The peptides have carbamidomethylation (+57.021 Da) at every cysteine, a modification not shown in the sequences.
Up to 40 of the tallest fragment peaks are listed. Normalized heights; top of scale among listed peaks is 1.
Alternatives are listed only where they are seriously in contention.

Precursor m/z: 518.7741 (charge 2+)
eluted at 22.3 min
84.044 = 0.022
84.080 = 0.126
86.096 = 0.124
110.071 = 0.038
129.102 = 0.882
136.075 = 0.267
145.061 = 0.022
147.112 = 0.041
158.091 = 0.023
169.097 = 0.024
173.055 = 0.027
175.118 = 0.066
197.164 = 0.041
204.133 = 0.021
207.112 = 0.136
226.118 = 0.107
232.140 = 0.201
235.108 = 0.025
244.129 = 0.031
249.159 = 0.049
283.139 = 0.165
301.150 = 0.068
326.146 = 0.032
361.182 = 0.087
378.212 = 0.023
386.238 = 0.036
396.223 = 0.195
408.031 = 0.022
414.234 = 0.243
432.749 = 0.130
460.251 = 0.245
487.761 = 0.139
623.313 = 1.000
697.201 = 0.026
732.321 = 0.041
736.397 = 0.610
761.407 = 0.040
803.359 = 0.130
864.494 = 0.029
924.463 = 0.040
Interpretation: GDKLYVEGR
Posterior probability: 99%
Next best: none
Modifications: none | Calculated mass: 1035.5349 Da | Error: -1.2 ppm | Intensity explained: 67% | Cleavages seen: 7 of 8 | Observed mass: 1035.534 Da | Stretches of unproven order: G1-D2
Labelled peaks: immonium E-H2O 84.044 | immonium K-NH3 84.080 | immonium L/I 86.096 | immonium Y 136.075 | a2 145.061 | y1-NH3 158.091 | b2 173.055 | y1 175.118 | y2 232.140 | internal DK 244.129 | b3-H2O 283.139 | b3 301.150 | y3 361.182 | a4 386.238 | b4-H2O 396.223 | b4 414.234 | y7++ 432.749 | y4 460.251 | y5 623.313 | y6 736.397 | y7 864.494

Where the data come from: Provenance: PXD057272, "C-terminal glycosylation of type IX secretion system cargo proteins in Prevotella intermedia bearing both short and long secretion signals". The biological material was derived from Prevotella intermedia ATCC 25611 = DSM 20706. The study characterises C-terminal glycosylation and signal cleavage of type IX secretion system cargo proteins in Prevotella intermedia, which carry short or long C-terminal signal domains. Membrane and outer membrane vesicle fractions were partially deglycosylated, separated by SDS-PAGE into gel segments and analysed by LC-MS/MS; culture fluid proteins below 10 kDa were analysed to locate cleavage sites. Sample conditions: strain: ATCC 25611; medium: brain-heart infusion and tryptic soy broth with hemin, vitamin K and cysteine; time: 24 h growth. The proteins had been digested by trypsin. For these measurements the instrument was Orbitrap Fusion Lumos.